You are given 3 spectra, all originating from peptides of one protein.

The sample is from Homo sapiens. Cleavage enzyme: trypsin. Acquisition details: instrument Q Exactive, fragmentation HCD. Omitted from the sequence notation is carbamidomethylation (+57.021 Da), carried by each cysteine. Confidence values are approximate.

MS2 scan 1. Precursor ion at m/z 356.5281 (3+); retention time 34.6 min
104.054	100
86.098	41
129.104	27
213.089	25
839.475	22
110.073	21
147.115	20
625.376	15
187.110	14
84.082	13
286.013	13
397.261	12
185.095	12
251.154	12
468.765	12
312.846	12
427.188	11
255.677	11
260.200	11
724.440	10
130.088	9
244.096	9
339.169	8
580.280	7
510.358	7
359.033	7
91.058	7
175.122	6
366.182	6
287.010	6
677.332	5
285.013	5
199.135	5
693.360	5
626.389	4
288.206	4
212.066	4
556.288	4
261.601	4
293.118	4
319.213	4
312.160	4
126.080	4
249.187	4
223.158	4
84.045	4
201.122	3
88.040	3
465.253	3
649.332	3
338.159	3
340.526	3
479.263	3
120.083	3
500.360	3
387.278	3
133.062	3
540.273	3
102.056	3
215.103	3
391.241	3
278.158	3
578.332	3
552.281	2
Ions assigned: 104.054 is imm M, 86.098 is imm L/I, 129.104 is y1-H2O, 213.089 is int PD, 839.475 is y7, 110.073 is imm H, 147.115 is y1, 625.376 is y5, 84.082 is imm K-NH3, 397.261 is y3, 185.095 is int PD-CO, 251.154 is int LH, 468.765 is y8²⁺, 312.846 is y8³⁺, 427.188 is int PDVD, 255.677 is y4²⁺, 260.200 is y2, 724.440 is y6, 130.088 is y1-NH3, 366.182 is int DLH, 677.332 is int PDVDLH, 199.135 is y3²⁺, 312.160 is int PDV, 223.158 is int LH-CO, 88.040 is imm D, 465.253 is int VDLH, 540.273 is int PDVDL
Putative IDs: {"MPDVDLHLK": "secure"}

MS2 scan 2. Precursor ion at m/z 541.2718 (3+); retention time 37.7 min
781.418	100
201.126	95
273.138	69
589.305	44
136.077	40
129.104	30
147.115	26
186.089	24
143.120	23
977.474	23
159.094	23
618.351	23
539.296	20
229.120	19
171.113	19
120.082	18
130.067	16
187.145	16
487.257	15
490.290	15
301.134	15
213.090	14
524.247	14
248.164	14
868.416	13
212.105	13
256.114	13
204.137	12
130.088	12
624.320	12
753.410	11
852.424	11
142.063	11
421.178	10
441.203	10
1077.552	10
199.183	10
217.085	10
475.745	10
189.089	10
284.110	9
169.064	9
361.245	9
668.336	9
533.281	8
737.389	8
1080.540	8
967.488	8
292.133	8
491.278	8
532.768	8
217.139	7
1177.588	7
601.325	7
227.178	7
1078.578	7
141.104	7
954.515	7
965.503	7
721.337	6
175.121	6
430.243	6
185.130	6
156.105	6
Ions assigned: 201.126 is a2, 589.305 is y11²⁺, 129.104 is y1-H2O, 147.115 is y1, 229.120 is b2, 487.257 is y5, 524.247 is b5-H2O, 204.137 is y2, 130.088 is y1-NH3, 624.320 is y6, 852.424 is y8, 441.203 is int PDID, 737.389 is y7, 1080.540 is y10, 1177.588 is y11, 965.503 is y9
Putative IDs: {"DIDTPDIDIHGPEGK": "secure"}

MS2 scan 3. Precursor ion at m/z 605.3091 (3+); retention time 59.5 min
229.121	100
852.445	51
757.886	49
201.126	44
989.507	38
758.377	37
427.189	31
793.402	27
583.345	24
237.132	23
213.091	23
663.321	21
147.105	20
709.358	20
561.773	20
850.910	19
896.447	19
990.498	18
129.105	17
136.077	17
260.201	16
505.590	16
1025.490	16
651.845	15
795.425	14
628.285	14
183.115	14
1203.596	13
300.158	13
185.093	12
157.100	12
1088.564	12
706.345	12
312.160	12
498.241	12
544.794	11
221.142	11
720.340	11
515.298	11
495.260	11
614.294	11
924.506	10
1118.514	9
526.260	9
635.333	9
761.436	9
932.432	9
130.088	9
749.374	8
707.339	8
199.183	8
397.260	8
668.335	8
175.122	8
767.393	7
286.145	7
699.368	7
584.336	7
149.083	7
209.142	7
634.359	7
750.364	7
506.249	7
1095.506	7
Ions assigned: 229.121 is b2, 852.445 is y7, 757.886 is y13²⁺, 201.126 is a2, 989.507 is y8, 427.189 is int PDVD, 793.402 is y14²⁺, 583.345 is y4, 213.091 is int PD, 663.321 is int PDVDVH, 709.358 is y12²⁺, 850.910 is y15²⁺, 129.105 is y1-H2O, 260.201 is y2, 505.590 is y13³⁺, 651.845 is y11²⁺, 795.425 is y6, 1203.596 is y10, 300.158 is b3, 185.093 is int PD-CO, 1088.564 is y9, 312.160 is int PDV, 544.794 is y9²⁺, 495.260 is y8²⁺, 526.260 is int PDVDV, 130.088 is y1-NH3, 749.374 is y13-NH3²⁺, 397.260 is y3
Putative IDs: {"IDAPDVDVHGPDWHLK": "secure"}

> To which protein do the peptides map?
Neuroblast differentiation-associated protein AHNAK (AHNAK, Q09666).